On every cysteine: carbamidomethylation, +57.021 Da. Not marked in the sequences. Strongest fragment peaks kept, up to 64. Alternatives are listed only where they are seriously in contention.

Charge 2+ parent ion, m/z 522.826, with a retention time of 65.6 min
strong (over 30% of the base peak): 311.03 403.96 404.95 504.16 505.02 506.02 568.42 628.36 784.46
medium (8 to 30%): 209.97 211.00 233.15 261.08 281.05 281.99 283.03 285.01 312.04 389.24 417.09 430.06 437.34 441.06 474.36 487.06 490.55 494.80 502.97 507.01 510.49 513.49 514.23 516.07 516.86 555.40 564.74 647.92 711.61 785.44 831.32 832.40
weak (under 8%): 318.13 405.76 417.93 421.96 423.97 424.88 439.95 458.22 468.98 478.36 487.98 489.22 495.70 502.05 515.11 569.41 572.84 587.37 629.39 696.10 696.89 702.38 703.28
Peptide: FLGVGLPTLK
Probability correct: 98%
Calculated monoisotopic mass: 1043.6379 Da
Neutral mass: 1043.637 Da
Order not shown by the fragments: F1-L2, P7-K10
Fragment assignments: 233.15 a2; 261.08 b2; 318.13 b3; 389.24 a4; 417.09 b4; 417.93 b4 M+1; 458.22 y4; 474.36 b5; 587.37 b6; 628.36 y6; 629.39 y6 M+1; 784.46 y8

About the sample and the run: Digest: trypsin. Dissociation method: CID. MS2 resolution: low (0.5 m/z tolerance).